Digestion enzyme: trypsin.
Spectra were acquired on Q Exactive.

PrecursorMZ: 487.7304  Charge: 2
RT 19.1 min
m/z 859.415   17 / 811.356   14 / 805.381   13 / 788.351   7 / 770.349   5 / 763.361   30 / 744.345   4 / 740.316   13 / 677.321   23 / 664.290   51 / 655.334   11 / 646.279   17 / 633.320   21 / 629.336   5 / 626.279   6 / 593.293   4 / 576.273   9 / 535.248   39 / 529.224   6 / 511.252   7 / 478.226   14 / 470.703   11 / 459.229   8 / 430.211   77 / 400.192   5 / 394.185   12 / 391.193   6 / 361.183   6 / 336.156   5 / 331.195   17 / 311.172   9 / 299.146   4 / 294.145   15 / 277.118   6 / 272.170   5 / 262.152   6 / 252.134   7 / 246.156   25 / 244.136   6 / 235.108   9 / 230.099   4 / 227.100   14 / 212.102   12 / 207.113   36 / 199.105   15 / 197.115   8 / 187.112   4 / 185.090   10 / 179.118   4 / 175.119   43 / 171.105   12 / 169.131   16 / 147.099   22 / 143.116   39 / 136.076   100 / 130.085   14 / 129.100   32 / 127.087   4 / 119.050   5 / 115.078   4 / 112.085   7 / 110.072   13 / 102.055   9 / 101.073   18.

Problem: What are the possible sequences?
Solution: NPVEGSTDR [0.99]

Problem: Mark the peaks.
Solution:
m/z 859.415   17 [n/a] / 811.356   14 [n/a] / 805.381   13 [n/a] / 788.351   7 [n/a] / 770.349   5 [n/a] / 763.361   30 [y(7)+] / 744.345   4 [n/a] / 740.316   13 [n/a] / 677.321   23 [n/a] / 664.290   51 [y(6)+] / 655.334   11 [n/a] / 646.279   17 [y(6)-H2O+] / 633.320   21 [n/a] / 629.336   5 [n/a] / 626.279   6 [n/a] / 593.293   4 [n/a] / 576.273   9 [n/a] / 535.248   39 [y(5)+] / 529.224   6 [n/a] / 511.252   7 [n/a] / 478.226   14 [y(4)+] / 470.703   11 [n/a] / 459.229   8 [n/a] / 430.211   77 [n/a] / 400.192   5 [n/a] / 394.185   12 [n/a] / 391.193   6 [y(3)+] / 361.183   6 [n/a] / 336.156   5 [n/a] / 331.195   17 [n/a] / 311.172   9 [b(3)+] / 299.146   4 [n/a] / 294.145   15 [b(3)-NH3+] / 277.118   6 [n/a] / 272.170   5 [n/a] / 262.152   6 [n/a] / 252.134   7 [n/a] / 246.156   25 [n/a] / 244.136   6 [n/a] / 235.108   9 [n/a] / 230.099   4 [n/a] / 227.100   14 [n/a] / 212.102   12 [b(2)+] / 207.113   36 [n/a] / 199.105   15 [n/a] / 197.115   8 [n/a] / 187.112   4 [n/a] / 185.090   10 [n/a] / 179.118   4 [n/a] / 175.119   43 [y(1)+] / 171.105   12 [n/a] / 169.131   16 [n/a] / 147.099   22 [n/a] / 143.116   39 [n/a] / 136.076   100 [n/a] / 130.085   14 [n/a] / 129.100   32 [n/a] / 127.087   4 [n/a] / 119.050   5 [n/a] / 115.078   4 [n/a] / 112.085   7 [n/a] / 110.072   13 [n/a] / 102.055   9 [immonium E] / 101.073   18 [n/a].

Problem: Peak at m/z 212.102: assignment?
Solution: The signal at m/z 212.102 is annotated b(2)+: the first 2 residues (NP), charge 1+.

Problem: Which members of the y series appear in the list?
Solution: y1, y3, y4, y5, y6 and y7.

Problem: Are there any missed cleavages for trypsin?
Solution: Count: 0.

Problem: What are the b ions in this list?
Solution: b2 and b3.